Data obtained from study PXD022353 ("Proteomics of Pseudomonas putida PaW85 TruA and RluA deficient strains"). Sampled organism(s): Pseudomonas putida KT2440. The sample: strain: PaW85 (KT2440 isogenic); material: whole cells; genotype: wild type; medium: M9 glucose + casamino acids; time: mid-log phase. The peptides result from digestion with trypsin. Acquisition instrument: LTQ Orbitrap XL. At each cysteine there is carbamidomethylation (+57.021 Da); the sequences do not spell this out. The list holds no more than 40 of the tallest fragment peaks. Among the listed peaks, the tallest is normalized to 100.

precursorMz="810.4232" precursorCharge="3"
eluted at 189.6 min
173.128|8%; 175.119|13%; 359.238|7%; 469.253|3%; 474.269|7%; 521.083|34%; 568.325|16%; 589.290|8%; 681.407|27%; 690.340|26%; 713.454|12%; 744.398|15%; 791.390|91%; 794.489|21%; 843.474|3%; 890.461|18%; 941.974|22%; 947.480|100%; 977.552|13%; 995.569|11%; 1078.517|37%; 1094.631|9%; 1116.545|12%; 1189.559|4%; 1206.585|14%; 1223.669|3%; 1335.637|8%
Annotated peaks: y1 175.12 | y3 359.24 | y4 474.27 | y5 589.29 | y6 690.34 | y7 791.39 | y8 890.46 | y9 947.48 | y10 1078.52 | y11 1206.59 | y12 1335.64 | b4 469.25 | b5 568.33 | b6 681.41 | b7 794.49 | b9 995.57 | b10 1094.63 | b11 1223.67 | y11-NH3 1189.56 | b9-H2O 977.55
First choice: IFHAVLLSNVEQMGVTTDDIAR
ID confidence: almost certain, 99%
Alternatives: none in contention
Chemical formula: C106H173N29O34S | Precursor error: +2.4 ppm | Share of listed intensity explained: 80% | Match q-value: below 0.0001 | From protein: Cell division protein ZapE (zapE, Q88NA0) | Position in protein: 284-305 | Order taken from the database: I1-A4, S8-N9, I20-A21